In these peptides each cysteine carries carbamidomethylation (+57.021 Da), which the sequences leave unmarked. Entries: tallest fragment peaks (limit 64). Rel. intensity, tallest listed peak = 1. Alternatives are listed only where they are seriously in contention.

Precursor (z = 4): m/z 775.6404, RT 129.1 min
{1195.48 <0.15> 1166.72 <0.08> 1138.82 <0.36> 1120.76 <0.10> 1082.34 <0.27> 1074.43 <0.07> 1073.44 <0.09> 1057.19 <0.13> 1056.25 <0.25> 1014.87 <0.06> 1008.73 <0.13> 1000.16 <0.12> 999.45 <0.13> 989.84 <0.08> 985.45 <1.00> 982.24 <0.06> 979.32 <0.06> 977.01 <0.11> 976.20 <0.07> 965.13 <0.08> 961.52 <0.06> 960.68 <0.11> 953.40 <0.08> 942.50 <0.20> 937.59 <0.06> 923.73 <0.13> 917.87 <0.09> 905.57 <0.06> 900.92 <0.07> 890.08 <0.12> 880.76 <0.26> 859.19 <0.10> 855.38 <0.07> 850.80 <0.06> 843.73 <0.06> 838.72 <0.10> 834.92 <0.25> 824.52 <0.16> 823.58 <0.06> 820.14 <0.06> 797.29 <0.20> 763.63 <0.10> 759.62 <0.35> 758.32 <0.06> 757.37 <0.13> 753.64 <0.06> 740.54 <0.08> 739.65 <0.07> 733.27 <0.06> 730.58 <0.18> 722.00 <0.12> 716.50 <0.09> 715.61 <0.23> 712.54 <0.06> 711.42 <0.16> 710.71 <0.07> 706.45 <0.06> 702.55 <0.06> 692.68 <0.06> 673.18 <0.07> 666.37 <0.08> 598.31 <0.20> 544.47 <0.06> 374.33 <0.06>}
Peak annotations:
  598.31 y5
  711.42 y6 +I
  824.52 y7 +I
  937.59 y8 +L
  953.40 y25^3
  1120.76 b9
  730.58 b12^2 +PEL
  843.73 b14^2 +PE
  900.92 b15^2 +D
  965.13 b17^2 +AG
  1008.73 b18^2 +S
  1082.34 b19^2 +F
  1138.82 b20^2 +L
  759.62 b20^3
  1195.48 b21^2 +I
  797.29 b21^3
  880.76 b23^3 +IH
  985.45 b26^3 +QGE
  712.54 y6+i
Matches:
1) LEHQDRIDIPELPEDAGSFLIIHQGEQ [99%]
Mods: none
Molecular formula: C136H211N37O46
Monoisotopic mass: 3098.5309 Da
Precursor mass error: +0.5 ppm
Intensity explained: 48%
Bond coverage: 13 of 26
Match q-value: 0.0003
Order taken from the database: L1-E2, H3-I9, P10-L12, P13-E14, A16-G17, Q24-E26

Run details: Species: Staphylococcus aureus subsp. aureus str. Newman. Enzymatic digestion was performed using trypsin. Acquired with CID fragmentation. Low-resolution MS/MS; allow 0.5 m/z on fragment masses.